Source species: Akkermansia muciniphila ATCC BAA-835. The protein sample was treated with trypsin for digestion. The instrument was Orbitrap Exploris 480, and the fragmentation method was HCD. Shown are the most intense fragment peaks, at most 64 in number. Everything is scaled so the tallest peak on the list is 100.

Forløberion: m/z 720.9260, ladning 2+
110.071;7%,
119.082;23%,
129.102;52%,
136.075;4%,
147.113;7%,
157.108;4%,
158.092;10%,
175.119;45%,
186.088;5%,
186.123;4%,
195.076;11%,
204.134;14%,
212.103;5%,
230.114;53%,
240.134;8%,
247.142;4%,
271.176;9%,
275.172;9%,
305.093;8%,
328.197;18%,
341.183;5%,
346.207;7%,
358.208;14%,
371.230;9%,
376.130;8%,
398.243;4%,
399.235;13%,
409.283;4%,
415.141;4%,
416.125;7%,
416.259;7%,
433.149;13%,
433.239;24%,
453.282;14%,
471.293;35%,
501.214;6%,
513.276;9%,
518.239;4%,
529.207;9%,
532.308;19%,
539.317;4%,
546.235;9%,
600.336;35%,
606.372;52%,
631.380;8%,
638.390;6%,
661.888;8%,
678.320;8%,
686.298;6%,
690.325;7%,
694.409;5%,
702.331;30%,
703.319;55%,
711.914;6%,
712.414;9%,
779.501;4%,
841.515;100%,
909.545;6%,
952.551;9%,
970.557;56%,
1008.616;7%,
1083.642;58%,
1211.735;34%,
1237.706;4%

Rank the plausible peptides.
1. TQKLEPLVVSAAGK, 99%

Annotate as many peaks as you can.
y1-H2O = 129.10, y1 = 147.11, y2-H2O = 186.12, y2 = 204.13, b2-H2O = 212.10, b2 = 230.11, y3 = 275.17, y4-H2O = 328.20, b3-NH3 = 341.18, y4 = 346.21, b3 = 358.21, int. KLE = 371.23, int. PLVV = 409.28, y5 = 433.24, b4-H2O = 453.28, b4 = 471.29, y6 = 532.31, b10-H2O^2 = 539.32, b5 = 600.34, y12^2 = 606.37, y7 = 631.38, y13-NH3^2 = 661.89, p-H2O^2 = 711.91, p-NH3^2 = 712.41, y9 = 841.52, b8 = 909.55, y10-H2O = 952.55, y10 = 970.56, b9 = 1008.62, y11 = 1083.64, y12 = 1211.74, b12 = 1237.71

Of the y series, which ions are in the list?
y1, y2, y3, y4, y5, y6, y7, y9, y10, y11 and y12.

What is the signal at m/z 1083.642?
For m/z 1083.642, the assignment is y11: the last 11 residues (LEPLVVSAAGK), charge 1+.

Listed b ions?
b2, b3, b4, b5, b8, b9 and b12.